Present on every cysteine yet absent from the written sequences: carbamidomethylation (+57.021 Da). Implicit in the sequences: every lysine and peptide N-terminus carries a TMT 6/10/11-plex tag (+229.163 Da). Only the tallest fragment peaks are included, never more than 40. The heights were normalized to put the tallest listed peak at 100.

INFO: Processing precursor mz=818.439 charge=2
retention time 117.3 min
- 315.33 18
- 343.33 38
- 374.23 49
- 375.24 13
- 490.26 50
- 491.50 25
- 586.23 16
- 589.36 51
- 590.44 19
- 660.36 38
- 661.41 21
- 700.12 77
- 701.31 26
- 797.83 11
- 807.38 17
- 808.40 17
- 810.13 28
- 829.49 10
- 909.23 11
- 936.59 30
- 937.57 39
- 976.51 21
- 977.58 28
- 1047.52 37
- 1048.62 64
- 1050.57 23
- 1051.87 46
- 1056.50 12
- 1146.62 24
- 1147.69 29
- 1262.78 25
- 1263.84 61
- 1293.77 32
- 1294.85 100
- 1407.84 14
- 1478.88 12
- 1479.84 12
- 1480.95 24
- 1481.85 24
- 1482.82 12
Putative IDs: {"IFVAFENPDQAR": "confident, 99%"}
Mods: only the fixed ones | Elemental formula: C72[13C]4H115N18[15N]O21 | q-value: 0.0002 | From protein: Splicing factor U2AF 50 kDa subunit (PAPYR_10408, A0ABQ8UD87) | Position in protein: 657-668 | Residues the ladder does not order: Q10-R12
What each peak is: [(374.23, "y3"), (586.23, "y5"), (829.49, "y7"), (976.51, "y8"), (1047.52, "y9"), (1146.62, "y10"), (1293.77, "y11"), (343.33, "b1"), (490.26, "b2"), (589.36, "b3"), (660.36, "b4"), (936.59, "b6"), (1050.57, "b7"), (1147.69, "b8"), (1262.78, "b9"), (315.33, "a1"), (375.24, "y3 isotope"), (590.44, "b3 isotope"), (661.41, "b4 isotope")]

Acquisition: The sample is from Paratrimastix pyriformis. The sample: material: cells; tmt channels: differential centrifugation subcellular fractions (LOPIT). enzyme=trypsin. The instrument was Orbitrap Fusion, and the fragmentation method was CID. Fragment masses are of low resolution, good to about 0.5 m/z.